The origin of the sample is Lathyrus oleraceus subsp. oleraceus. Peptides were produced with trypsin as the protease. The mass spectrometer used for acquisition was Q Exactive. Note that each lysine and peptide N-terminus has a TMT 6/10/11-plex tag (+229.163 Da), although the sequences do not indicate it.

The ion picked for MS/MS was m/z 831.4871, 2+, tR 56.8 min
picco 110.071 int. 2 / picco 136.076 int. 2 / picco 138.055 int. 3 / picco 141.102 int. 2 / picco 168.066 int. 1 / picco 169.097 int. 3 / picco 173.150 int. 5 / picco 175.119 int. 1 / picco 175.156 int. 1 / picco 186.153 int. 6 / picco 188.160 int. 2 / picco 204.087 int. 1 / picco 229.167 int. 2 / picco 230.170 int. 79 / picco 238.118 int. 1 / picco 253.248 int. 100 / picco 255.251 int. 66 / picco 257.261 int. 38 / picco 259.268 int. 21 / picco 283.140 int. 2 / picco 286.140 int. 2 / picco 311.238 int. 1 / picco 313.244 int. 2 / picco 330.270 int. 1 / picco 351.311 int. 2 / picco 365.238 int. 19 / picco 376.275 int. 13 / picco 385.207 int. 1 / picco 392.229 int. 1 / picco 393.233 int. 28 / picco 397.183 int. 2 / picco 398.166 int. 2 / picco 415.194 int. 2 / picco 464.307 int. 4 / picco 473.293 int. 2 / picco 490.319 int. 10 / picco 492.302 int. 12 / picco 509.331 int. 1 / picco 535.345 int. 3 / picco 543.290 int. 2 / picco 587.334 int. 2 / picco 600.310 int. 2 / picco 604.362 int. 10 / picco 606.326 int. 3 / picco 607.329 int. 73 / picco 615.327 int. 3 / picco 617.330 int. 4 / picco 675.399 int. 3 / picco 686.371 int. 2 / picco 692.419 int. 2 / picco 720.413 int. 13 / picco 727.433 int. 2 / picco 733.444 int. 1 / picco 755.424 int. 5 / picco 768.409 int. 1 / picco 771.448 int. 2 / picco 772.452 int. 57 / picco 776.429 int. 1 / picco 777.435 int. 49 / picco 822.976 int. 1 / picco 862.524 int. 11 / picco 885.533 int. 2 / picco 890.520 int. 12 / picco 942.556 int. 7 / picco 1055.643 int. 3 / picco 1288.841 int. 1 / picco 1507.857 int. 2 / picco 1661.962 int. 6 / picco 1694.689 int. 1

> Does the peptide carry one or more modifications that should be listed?
The answer is no.

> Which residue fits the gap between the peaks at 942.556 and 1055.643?
The peaks are 113.087 apart, matching leucine or isoleucine (L/I) with residue mass 113.084.

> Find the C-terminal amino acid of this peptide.
Lysine (K)

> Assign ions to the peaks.
ion	m/z
y1	376.275
y2	490.319
y3	604.362
y4	675.399
y5	772.452
y6	885.533
y7	942.556
y8	1055.643
b1	393.233
b2	492.302
b3	607.329
b4	720.413
b5	777.435
b6	890.520
y2-NH3	473.293
y3-NH3	587.334
y5-NH3	755.424
a1	365.238
a2	464.307
a4	692.419
a6	862.524
precursor-NH3²⁺	822.976
precursor	1661.962
int. PA-CO	141.102
int. PA	169.097
int. PAN	283.140
int. DIG	286.140
int. VDIG	385.207
int. PANN	397.183
Y immonium	136.076
whole tag	230.170

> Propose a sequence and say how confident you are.
YVDIGIPANNK
Estimated confidence: near certain
Alternative assignments: nothing close